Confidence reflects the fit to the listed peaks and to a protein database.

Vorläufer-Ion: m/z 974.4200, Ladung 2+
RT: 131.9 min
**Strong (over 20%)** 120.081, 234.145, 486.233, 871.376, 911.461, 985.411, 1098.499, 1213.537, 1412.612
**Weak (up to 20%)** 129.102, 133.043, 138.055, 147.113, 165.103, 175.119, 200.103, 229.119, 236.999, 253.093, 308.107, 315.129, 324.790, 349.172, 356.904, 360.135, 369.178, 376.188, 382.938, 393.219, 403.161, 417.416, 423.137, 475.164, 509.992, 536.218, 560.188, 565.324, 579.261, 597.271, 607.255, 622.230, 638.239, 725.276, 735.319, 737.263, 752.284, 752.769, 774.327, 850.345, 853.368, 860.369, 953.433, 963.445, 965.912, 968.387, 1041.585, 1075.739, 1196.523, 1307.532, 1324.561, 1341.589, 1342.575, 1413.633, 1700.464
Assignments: y1 +K = 147.113; y2 +S = 234.145; y3 +D = 349.172; y4 +H = 486.233; y6 +C(cam)Q = 774.327; y7 +P = 871.376; y8 +N = 985.411; y9 +L = 1098.499; y10 +D = 1213.537; y11 +Q = 1341.589; y12 +A = 1412.612; y14^2+ +FC(cam) = 860.369; b2 +LD = 229.119; b3 +F = 376.188; b4 +C(cam) = 536.218; b5 +A = 607.255; b6 +Q = 735.319; b7 +D = 850.345; y1-H2O = 129.102; y5-NH3 = 597.271; y7-H2O = 853.368; y8-NH3 = 968.387; y11-NH3 = 1324.561; a5 = 579.261; precursor-NH3^2+ = 965.912; internal AQ = 200.103; internal HD = 253.093; internal FC(cam) = 308.107; internal AQD = 315.129; internal C(cam)AQ = 360.135; internal DFC(cam) = 423.137; internal C(cam)AQD = 475.164; internal PC(cam)QHD = 638.239; imm(F) = 120.081; imm(C(cam)) = 133.043
Leading candidate: LDFC(cam)AQDLNPC(cam)QHDSK
Reliability: very strong, 99%
Modifications: carbamidomethylation on C4 and carbamidomethylation on C11
Formula: C80H122N24O29S2
Precursor error: +0.2 ppm
Share of listed intensity explained: 75%
Cleavages seen: 13 of 15
Protein: Slit homolog 2 protein (SLIT2, O94813)
Order not fixed by the main ion series: L1-D2, C11-Q12

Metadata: Source species: Homo sapiens. Conditions of this sample: strain: HEK293T; material: cells; method: Q Exactive, data-dependent MS/MS. The peptides result from digestion with trypsin. Note that fragmentation was by HCD.